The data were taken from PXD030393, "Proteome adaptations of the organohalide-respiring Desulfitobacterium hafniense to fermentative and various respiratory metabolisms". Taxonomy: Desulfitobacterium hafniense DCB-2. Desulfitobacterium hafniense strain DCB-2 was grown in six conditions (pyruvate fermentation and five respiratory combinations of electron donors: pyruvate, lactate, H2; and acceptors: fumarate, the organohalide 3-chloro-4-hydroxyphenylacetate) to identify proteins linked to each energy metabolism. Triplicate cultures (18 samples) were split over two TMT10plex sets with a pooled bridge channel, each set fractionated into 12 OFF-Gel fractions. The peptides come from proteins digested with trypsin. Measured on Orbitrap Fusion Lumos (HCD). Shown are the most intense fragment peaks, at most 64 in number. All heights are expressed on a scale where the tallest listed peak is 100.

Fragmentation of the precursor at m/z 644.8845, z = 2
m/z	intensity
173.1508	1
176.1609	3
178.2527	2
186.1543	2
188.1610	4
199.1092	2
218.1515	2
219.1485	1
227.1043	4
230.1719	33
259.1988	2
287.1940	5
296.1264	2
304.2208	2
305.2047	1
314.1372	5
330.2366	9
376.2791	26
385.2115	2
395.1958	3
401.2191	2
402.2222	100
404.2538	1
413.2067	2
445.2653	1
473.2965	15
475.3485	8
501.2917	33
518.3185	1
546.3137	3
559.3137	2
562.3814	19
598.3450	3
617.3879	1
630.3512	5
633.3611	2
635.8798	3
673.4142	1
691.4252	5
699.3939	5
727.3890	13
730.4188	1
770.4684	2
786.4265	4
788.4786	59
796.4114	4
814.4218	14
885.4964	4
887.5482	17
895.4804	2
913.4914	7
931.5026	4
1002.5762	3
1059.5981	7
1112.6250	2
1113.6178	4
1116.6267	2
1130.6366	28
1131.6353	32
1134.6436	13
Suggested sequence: [+229.1629]-GDVPESVK[+229.1629]
Confidence: 99%
Mods: a TMT 6/10/11-plex tag on the N-terminus and a TMT 6/10/11-plex tag on K8; Molecular formula: C51[13C]8H99N11[15N]2O18; Theoretical neutral mass: 1287.7440 Da; Mass error: +8.1 ppm; Intensity explained: 74%; Bonds covered: 7 of 7; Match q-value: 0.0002; Taxon: Desulfitobacterium hafniense; Precursor neutral mass: 1287.754 Da; Stretches of unproven order: none
Assigned peaks: 376.2791 y1; 475.3485 y2; 562.3814 y3; 691.4252 y4; 788.4786 y5; 887.5482 y6; 1002.5762 y7; 287.1940 b1; 402.2222 b2; 501.2917 b3; 598.3450 b4; 727.3890 b5; 814.4218 b6; 913.4914 b7; 673.4142 y4-H2O; 770.4684 y5-H2O; 796.4114 b6-H2O; 895.4804 b7-H2O; 259.1988 a1; 473.2965 a3; 699.3939 a5; 786.4265 a6; 885.4964 a7; 635.8798 prec-H2O++; 199.1092 PE-CO internal; 227.1043 PE internal; 296.1264 PES-H2O internal; 314.1372 PES internal; 413.2067 VPES internal; 230.1719 cleaved tag